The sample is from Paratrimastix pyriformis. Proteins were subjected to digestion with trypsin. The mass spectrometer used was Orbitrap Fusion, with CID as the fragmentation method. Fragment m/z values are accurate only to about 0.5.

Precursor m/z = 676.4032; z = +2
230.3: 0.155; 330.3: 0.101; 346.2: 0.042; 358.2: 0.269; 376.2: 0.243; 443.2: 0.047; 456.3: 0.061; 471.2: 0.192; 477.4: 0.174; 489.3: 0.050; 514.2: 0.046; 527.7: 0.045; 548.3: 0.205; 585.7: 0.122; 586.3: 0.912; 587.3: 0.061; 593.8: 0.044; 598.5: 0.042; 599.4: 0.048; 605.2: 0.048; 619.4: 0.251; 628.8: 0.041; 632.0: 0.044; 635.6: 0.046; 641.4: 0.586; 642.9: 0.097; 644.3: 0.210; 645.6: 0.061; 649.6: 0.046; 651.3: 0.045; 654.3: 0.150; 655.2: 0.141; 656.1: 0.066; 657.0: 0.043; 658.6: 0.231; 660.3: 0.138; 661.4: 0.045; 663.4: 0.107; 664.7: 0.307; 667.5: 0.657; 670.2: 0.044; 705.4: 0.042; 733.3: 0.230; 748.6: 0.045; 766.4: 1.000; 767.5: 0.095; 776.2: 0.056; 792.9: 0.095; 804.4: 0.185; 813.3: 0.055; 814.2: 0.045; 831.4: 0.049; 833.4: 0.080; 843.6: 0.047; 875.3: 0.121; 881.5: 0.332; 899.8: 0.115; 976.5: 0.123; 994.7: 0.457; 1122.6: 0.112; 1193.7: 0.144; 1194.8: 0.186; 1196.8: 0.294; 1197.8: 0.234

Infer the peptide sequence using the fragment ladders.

Taking the precursor at m/z 676.4032 with its charge of 2+, we get a neutral mass of 1350.792 Da.

Series: y; read from: C-terminus; start: water plus a proton (19.018):
y1 376.2: +357.2 = K(+229.16)
y2 477.4: +101.2 = T
y3 548.3: +70.9 = A
y4 619.4: +71.1 = A
y5 766.4: +147.0 = F
y6 881.5: +115.1 = D
y7 994.7: +113.2 = L/I
Remaining mass between the last y ion and MH+: 357.1 = Q with the terminal +229.16

b-ion ladder, read starting at the N-terminus, from a single proton (1.007):
b1 358.2: +357.2 = Q with the terminal +229.16
b2 471.2: +113.0 = L/I
b3 586.3: +115.1 = D
b4 733.3: +147.0 = F
b5 804.4: +71.1 = A
b6 875.3: +70.9 = A
b7 976.5: +101.2 = T
End of the b ladder to MH+ - H2O: 357.3 = K(+229.16)

(tmt)-QLDFAATK(tmt) matches; calculated mass 1350.791 Da. Telling L from I takes more than these masses.

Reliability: 99%
Annotated peaks: [(766.4, "y5"), (586.3, "b3"), (667.5, "prec-H2O^2"), (994.7, "y7"), (881.5, "y6"), (358.2, "b1"), (619.4, "y4"), (376.2, "y1"), (733.3, "b4"), (548.3, "y3"), (471.2, "b2"), (804.4, "b5"), (477.4, "y2"), (976.5, "b7"), (875.3, "b6"), (330.3, "a1"), (767.5, "y5 iso1"), (587.3, "b3 iso1"), (443.2, "a2"), (705.4, "a4")]